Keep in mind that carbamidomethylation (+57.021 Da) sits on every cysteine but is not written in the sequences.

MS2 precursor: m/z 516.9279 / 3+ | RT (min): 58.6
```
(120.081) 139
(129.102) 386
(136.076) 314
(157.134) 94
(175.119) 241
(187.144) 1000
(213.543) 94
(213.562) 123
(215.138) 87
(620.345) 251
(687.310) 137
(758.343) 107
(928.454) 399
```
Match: TLYDKGLAYEGYR (0.90)
Monoisotopic mass: 1547.7620 Da; Cleavages seen: 5 of 12; Order not fixed by the main ion series: T1-L2, Y3-K5, G6-L7, Y9-Y12
Peak labels: 136.076 is imm. Y, 175.119 is y1, 187.144 is a2, 215.138 is b2, 687.310 is y5, 758.343 is y6, 928.454 is y8

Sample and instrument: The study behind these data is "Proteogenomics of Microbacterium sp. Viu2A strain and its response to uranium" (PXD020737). This sample is of Microbacterium sp. origin. Recorded for this sample: strain: Viu2A. enzyme=trypsin. The experiment used Q Exactive HF as its mass spectrometer.